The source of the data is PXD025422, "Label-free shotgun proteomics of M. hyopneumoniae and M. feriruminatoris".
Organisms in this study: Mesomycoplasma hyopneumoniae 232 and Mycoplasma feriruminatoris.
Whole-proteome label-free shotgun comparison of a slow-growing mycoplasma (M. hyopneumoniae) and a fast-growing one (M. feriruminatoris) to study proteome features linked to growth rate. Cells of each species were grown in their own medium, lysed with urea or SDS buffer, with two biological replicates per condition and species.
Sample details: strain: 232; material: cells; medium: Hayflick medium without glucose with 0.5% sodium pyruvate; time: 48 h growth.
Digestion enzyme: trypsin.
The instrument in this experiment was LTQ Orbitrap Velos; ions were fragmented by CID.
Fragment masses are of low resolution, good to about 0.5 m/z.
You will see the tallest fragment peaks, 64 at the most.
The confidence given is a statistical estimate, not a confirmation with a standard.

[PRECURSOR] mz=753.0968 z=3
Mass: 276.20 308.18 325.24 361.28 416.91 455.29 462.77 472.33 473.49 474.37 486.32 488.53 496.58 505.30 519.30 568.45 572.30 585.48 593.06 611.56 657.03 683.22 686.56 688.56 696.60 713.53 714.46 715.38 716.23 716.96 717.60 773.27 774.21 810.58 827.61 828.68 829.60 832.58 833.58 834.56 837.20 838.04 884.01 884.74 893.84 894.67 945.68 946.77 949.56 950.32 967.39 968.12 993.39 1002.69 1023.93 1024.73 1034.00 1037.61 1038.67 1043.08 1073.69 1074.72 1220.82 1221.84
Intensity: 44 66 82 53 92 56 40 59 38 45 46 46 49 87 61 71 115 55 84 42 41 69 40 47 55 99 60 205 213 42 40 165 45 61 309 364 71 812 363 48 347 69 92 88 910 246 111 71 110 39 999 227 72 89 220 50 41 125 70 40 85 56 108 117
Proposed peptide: NPLFLQNPIFQIPLAEFKK
ID confidence: high
Other contenders: nothing close
Mods: none; Calculated monoisotopic mass: 2256.2671 Da; Error: +0.7 ppm; Bond coverage: 11 of 18; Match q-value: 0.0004; Protein: Lipoprotein (mhp377, Q600S7); Organism: Mesomycoplasma hyopneumoniae; Observed mass: 2256.269 Da
Ions assigned:
967.39  y(16)^2+
893.84  y(15)^2+
832.58  y(7)
833.58  y(7) iso1
837.20  y(14)^2+
827.61  b(7)
1023.93  y(17)^2+
716.23  y(12)^2+
715.38  y(18)^3+
773.27  y(13)^2+
1037.61  b(9)
945.68  y(8)
1220.82  y(10)
713.53  b(6)
416.91  y(7)^2+
884.74  y(15)-H2O^2+
1073.69  y(9)
593.06  b(10)^2+
325.24  b(3)
946.77  y(8) iso1
568.45  b(5)-NH3
1038.67  b(9) iso1
308.18  b(3)-NH3
519.30  b(9)^2+
714.46  b(6) iso1
472.33  b(4)
455.29  b(4)-NH3
1074.72  y(9) iso1
585.48  b(5)
657.03  b(11)^2+
717.60  y(6)-H2O